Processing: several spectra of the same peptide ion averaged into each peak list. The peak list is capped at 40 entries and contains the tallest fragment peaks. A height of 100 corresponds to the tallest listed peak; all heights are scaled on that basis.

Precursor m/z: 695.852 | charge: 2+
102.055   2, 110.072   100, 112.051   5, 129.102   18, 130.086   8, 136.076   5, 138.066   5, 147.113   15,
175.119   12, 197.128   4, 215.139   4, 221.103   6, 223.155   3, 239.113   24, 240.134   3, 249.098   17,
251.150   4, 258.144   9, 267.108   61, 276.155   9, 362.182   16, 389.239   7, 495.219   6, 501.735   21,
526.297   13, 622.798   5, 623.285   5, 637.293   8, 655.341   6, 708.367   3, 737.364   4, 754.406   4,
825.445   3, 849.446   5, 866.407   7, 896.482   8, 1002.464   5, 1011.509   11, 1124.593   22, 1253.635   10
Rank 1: HEIDAAVEHIEK
Match confidence: 99%
Chemical formula: C60H95N17O21
Monoisotopic mass: 1389.6888 Da
Explained intensity: 86%
Bonds covered: 11 of 11
Source protein: 5-keto-D-gluconate 5-reductase (idnO, P0A9P9)
Residues: 71-82
Interpreted peaks: 102.055 immonium E, 110.072 immonium H, 129.102 y1-H2O, 130.086 y1-NH3, 147.113 y1, 223.155 internal-HI-CO, 239.113 a2, 249.098 b2-H2O, 251.150 internal-HI, 258.144 y2-H2O, 267.108 b2, 276.155 y2, 362.182 b3-H2O, 389.239 y3, 495.219 b4, 501.735 b9(2+), 526.297 y4, 622.798 b11(2+), 637.293 b6, 655.341 y5, 754.406 y6, 825.445 y7, 896.482 y8, 1002.464 b9, 1011.509 y9, 1124.593 y10, 1253.635 y11

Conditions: Sample species: Escherichia coli. Precursor fragmentation: HCD.